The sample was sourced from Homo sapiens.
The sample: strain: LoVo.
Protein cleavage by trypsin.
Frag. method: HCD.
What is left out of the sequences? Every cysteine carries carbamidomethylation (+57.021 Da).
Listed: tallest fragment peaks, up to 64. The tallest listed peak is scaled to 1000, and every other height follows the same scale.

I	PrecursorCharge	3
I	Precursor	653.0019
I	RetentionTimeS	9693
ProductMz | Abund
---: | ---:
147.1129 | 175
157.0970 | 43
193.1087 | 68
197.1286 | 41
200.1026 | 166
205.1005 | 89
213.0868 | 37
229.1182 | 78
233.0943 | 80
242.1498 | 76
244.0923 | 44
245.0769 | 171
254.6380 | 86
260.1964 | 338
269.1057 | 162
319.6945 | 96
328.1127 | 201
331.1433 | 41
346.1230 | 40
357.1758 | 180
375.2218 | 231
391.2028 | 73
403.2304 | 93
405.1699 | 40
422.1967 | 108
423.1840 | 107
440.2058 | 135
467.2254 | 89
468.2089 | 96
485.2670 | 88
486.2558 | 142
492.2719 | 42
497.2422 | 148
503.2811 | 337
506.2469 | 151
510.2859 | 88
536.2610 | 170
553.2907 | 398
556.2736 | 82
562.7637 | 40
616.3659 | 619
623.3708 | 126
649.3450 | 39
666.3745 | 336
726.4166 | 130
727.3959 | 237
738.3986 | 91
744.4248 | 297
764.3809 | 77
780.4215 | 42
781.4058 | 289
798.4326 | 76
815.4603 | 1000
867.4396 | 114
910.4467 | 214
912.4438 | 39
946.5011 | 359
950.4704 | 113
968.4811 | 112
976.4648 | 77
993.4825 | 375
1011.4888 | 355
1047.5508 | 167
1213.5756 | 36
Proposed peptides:
  [Carbamyl]-HMKIIDETMAQLQDLK (65%)
  HMK[Carbamyl]IIDETMAQLQDLK (35%)
Same sequence; the site is what is uncertain.
Organism: Homo sapiens
Peak assignments, assuming the first: 147.1129 y1; 260.1964 y2; 375.2218 y3; 503.2811 y4; 616.3659 y5; 744.4248 y6; 815.4603 y7; 946.5011 y8; 1047.5508 y9; 440.2058 b3; 553.2907 b4; 666.3745 b5; 781.4058 b6; 391.2028 b6^2; 910.4467 b7; 1011.4888 b8; 506.2469 b8^2; 1213.5756 b10; 485.2670 y4-H2O; 486.2558 y4-NH3; 726.4166 y6-H2O; 727.3959 y6-NH3; 798.4326 y7-NH3; 422.1967 b3-H2O; 423.1840 b3-NH3; 536.2610 b4-NH3; 649.3450 b5-NH3; 764.3809 b6-NH3; 993.4825 b8-H2O; 497.2422 b8-H2O^2; 562.7637 b9-H2O^2; 200.1026 AQ internal; 205.1005 TM-CO internal; 229.1182 ID internal; 233.0943 TM internal; 242.1498 QL internal; 244.0923 QD internal; 245.0769 DE internal; 328.1127 DET-H2O internal; 331.1433 MAQ internal; 346.1230 DET internal; 357.1758 LQD internal